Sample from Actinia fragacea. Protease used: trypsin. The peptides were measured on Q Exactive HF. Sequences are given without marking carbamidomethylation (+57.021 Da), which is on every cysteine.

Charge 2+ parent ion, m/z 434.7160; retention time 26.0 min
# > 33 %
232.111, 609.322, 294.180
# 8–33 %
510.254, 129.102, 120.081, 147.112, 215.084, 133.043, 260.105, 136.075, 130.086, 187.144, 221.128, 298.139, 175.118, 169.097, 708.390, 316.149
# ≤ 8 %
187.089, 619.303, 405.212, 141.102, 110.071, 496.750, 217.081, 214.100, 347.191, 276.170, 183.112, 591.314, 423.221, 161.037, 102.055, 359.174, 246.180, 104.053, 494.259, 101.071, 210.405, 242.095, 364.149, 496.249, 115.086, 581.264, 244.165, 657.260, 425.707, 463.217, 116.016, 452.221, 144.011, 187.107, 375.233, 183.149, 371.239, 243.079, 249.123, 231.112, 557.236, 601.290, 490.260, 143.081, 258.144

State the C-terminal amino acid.
K, lysine.

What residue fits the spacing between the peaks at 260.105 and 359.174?
Difference 99.069, in line with valine (V) (residue mass 99.068).

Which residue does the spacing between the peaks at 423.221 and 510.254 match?
Taking the difference yields 87.033, in agreement with serine (S), residue mass 87.032.

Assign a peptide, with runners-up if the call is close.
1. CVVSEFK [almost certain]

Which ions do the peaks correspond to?
102.055: E immonium, 120.081: F immonium, 129.102: y_1-H2O, 130.086: y_1-NH3, 133.043: a_1, 147.112: y_1, 169.097: internal VS-H2O, 187.107: internal VS, 217.081: internal SE, 232.111: a_2, 242.095: b_2-H2O, 260.105: b_2, 276.170: y_2-H2O, 294.180: y_2, 298.139: internal VSE-H2O, 316.149: internal VSE, 359.174: b_3, 364.149: internal SEF, 405.212: y_3-H2O, 423.221: y_3, 425.707: precursor-H2O^2, 463.217: internal VSEF, 510.254: y_4, 557.236: b_5-H2O, 591.314: y_5-H2O, 609.322: y_5, 708.390: y_6

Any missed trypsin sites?
It has none.

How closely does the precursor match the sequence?
Computed m/z 434.7153, giving +1.6 ppm error.